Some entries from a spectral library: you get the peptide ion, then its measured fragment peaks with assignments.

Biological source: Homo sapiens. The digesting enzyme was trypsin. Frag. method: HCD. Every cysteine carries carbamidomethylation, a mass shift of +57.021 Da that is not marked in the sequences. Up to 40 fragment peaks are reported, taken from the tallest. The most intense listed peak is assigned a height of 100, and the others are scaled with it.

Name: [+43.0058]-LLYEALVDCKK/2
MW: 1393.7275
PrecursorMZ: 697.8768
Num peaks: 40
129.102 96 a1
133.043 12 immonium C(cam)
136.076 64 immonium Y
147.113 10 y1
157.097 100 b1
157.134 9
162.022 17
179.048 91
187.144 32
199.180 20
215.139 16
227.175 15
242.186 8 a2
249.159 24 int. LY-CO
250.086 28
265.118 20 int. YE-CO
270.181 87 b2
275.208 15 y2
276.065 18 int. DC
277.154 19 int. LY
289.133 25 int. CK
293.113 41 int. YE
364.150 33 int. YEA
375.134 11 int. VDC
404.159 12 int. DCK
406.197 13 int. LYE
433.244 20 b3
435.238 61 y3
472.746 8 y8-H2O++
477.234 12 int. LYEA
550.265 52 y4
562.286 9 b4
628.345 9
649.334 48 y5
762.417 45 y6
833.455 68 y7
944.485 15 y8-H2O
962.496 60 y8
1125.560 59 y9
1238.642 13 y10
Match confidence: probable

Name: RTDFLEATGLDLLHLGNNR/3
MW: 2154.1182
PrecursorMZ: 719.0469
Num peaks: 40
110.072 30 immonium H
111.791 8
120.081 8 immonium F
130.066 7
159.092 18
175.119 10 y1
187.087 23
200.139 10
223.155 8 int. LH-CO
251.151 14 int. LH
286.140 8 int. GLD
355.688 28 y6++
373.182 8 b3
387.184 18 int. TGLD
447.165 6
460.226 68 y4
520.249 9 b4
573.310 71 y5
633.331 21 b5
688.384 6
710.370 100 y6
713.369 8 precursor-NH3+++
762.378 25 b6
806.420 7 y7-NH3
818.927 7
823.454 23 y7
833.421 17 b7
869.948 8
935.455 9
948.487 25
991.485 19 b9
1051.564 10 y9
1062.575 7
1219.597 43 b11
1221.620 7
1332.681 18 b12
1445.760 26 b13
1446.786 9
2001.172 6
2086.899 6
Match confidence: confident

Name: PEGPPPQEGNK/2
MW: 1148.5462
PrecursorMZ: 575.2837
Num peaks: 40
127.088 34 int. GP-CO
129.103 43 y1-H2O
130.087 12 y1-NH3
136.077 32
147.114 37 y1
155.082 30 int. GP
175.120 14
194.409 13
194.421 22
199.109 74 a2
226.120 13 int. PQ
227.104 68 b2
230.078 22
244.167 33
260.199 28
266.115 7 b3-H2O
279.099 6
284.125 38 b3
289.115 6
299.100 52
317.111 55
318.179 11 y3
347.231 26
367.164 6
385.174 10
385.198 7 y7++
412.184 26 int. PQEG
433.724 21 y8++
461.274 35
462.164 7
558.292 15
559.278 26
566.277 15 precursor-H2O++
672.336 32 y6
752.362 7 y7-NH3
769.389 88 y7
866.443 42 y8
923.463 100 y9
995.481 14
1052.510 29 y10
Match confidence: probable